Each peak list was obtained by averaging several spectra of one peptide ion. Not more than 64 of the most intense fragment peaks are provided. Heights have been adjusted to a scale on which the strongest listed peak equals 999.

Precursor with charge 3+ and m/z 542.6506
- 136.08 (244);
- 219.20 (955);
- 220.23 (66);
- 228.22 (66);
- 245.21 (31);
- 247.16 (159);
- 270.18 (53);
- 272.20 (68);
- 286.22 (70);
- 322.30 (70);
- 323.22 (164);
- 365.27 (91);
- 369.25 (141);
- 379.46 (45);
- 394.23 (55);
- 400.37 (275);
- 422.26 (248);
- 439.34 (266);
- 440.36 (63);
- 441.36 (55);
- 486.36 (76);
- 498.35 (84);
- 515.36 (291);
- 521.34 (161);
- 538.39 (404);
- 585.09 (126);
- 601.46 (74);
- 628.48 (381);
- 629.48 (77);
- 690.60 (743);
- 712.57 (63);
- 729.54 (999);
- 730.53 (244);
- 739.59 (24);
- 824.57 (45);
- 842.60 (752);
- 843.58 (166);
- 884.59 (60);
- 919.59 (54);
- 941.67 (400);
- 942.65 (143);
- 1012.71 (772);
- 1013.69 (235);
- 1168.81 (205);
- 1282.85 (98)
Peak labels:
- 219.20: a2
- 247.16: b2
- 400.37: y3
- 515.36: y4 or b5
- 585.09: y11^2+
- 628.48: y5
- 629.48: y5 isotope
- 690.60: y13^2+
- 712.57: y6-17
- 729.54: y6
- 730.53: y6 isotope
- 824.57: y7-18
- 842.60: y7
- 843.58: y7 isotope
- 941.67: y8
- 942.65: y8 isotope
- 1012.71: y9
- 1013.69: y9 isotope
- 1168.81: y11
- 1282.85: y12
Potential peptides:
- VFPNGVAVITLDRPK - 99%
Mods: none
Molecular formula: C75H124N20O20
Calculated monoisotopic mass: 1624.9301 Da
Order not shown by the fragments: V1-F2, G5-V6, L11-D12, R13-K15

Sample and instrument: The sample was sourced from Zea mays. How were the ions fragmented? By HCD. The fragment scans are low resolution (about ±0.5 m/z).